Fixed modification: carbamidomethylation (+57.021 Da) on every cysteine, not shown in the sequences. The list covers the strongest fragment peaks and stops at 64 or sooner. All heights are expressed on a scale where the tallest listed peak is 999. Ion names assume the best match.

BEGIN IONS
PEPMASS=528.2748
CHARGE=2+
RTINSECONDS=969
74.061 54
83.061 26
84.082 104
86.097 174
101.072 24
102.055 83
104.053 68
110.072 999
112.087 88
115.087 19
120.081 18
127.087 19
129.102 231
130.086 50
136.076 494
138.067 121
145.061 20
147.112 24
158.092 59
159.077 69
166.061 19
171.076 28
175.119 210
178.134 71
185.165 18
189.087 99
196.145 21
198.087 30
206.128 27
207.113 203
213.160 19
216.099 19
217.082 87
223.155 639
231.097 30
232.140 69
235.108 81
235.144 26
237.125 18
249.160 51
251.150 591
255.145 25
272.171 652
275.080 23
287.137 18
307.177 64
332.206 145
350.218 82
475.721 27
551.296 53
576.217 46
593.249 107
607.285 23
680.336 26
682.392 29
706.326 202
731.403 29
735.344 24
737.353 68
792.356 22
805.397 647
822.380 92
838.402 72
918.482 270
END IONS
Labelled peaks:
175.12 → y1 +R
232.14 → y2 +G
593.25 → y5 +NCS
706.33 → y6 +I
805.40 → y7 +V
918.48 → y8 +L
251.15 → b2 +HL
350.22 → b3 +V
158.09 → y1-NH3
231.10 → y4-H2O^2
576.22 → y5-NH3
332.21 → b3-H2O
223.16 → a2
145.06 → int(SG)
185.17 → int(LV-CO)
213.16 → int(LV)
275.08 → int(NC)
86.10 → L/I immonium
110.07 → H immonium
112.09 → R-NH3 immonium
Candidate sequences: {"HLVINCSGR": "firm, 99%"}
Mods: only the fixed ones
Elemental formula: C43H74N16O13S
Precursor mass error: +0.8 ppm
Cleavages seen: 6 of 8
Order not fixed by the main ion series: N5-S7

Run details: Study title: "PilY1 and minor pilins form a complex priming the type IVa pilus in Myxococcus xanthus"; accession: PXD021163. This one is from Myxococcus xanthus DK 1622. Experimental condition: strain: DK1622 derivative. Cleavage enzyme: trypsin. Instrument used: Q Exactive.